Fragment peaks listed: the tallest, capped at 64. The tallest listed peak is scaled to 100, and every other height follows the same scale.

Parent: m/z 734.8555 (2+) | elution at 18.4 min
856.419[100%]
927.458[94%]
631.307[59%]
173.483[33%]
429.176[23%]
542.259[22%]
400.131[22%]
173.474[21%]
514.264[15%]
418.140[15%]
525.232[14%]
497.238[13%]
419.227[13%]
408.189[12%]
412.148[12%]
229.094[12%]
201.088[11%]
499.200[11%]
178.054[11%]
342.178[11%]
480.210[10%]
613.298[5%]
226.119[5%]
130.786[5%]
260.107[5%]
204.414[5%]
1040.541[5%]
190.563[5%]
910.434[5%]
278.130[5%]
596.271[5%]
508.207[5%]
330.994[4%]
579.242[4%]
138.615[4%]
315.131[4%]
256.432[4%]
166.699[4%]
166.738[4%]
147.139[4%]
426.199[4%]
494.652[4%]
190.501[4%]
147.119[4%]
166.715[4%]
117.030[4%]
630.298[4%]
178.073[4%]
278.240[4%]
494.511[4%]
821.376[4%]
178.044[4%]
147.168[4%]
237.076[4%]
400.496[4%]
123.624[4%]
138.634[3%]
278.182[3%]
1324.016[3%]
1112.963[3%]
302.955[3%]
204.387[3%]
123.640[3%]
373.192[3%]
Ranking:
1. AENNIAPQPDASNK (99%)
Monoisotopic mass: 1467.6954 Da
Precursor error: +0.7 ppm
Intensity explained: 59%
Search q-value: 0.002
From protein: Menaquinone reductase, iron-sulfur cluster-binding subunit (qrcC, Q72E85)
Measured neutral mass: 1467.696 Da
Peptide ends: one end was not made by the enzyme
Labelled peaks:
856.419[100%] (y_8)
927.458[94%] (y_9)
631.307[59%] (y_6)
173.483[33%] (n/a)
429.176[23%] (b_4)
542.259[22%] (b_5)
400.131[22%] (n/a)
173.474[21%] (n/a)
514.264[15%] (a_5)
418.140[15%] (n/a)
525.232[14%] (b_5-NH3)
497.238[13%] (n/a)
419.227[13%] (y_4)
408.189[12%] (n/a)
412.148[12%] (b_4-NH3)
229.094[12%] (internal NN)
201.088[11%] (b_2)
499.200[11%] (n/a)
178.054[11%] (n/a)
342.178[11%] (internal NNI)
480.210[10%] (n/a)
613.298[5%] (b_6)
226.119[5%] (internal PQ)
130.786[5%] (n/a)
260.107[5%] (n/a)
204.414[5%] (n/a)
1040.541[5%] (y_10)
190.563[5%] (n/a)
910.434[5%] (y_9-NH3)
278.130[5%] (n/a)
596.271[5%] (b_6-NH3)
508.207[5%] (n/a)
330.994[4%] (n/a)
579.242[4%] (n/a)
138.615[4%] (n/a)
315.131[4%] (b_3)
256.432[4%] (n/a)
166.699[4%] (n/a)
166.738[4%] (n/a)
147.139[4%] (n/a)
426.199[4%] (n/a)
494.652[4%] (n/a)
190.501[4%] (n/a)
147.119[4%] (n/a)
166.715[4%] (n/a)
117.030[4%] (n/a)
630.298[4%] (n/a)
178.073[4%] (n/a)
278.240[4%] (n/a)
494.511[4%] (n/a)
821.376[4%] (b_8-NH3)
178.044[4%] (n/a)
147.168[4%] (n/a)
237.076[4%] (n/a)
400.496[4%] (n/a)
123.624[4%] (n/a)
138.634[3%] (n/a)
278.182[3%] (n/a)
1324.016[3%] (n/a)
1112.963[3%] (n/a)
302.955[3%] (n/a)
204.387[3%] (n/a)
123.640[3%] (n/a)
373.192[3%] (n/a)

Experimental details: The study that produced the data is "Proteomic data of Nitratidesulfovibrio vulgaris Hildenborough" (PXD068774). Sampled organism(s): Nitratidesulfovibrio vulgaris str. Hildenborough. Recorded for this sample: strain: Hildenborough DSM 644; material: whole cell pellet; treatment: no sulfamethoxazole; dose: 0 µM; medium: hydrogen, acetate, sulfate; time: day 31, late stationary phase; extract: tryptic digest of crude extract. Protein cleavage by trypsin. Setup: Orbitrap Fusion, HCD.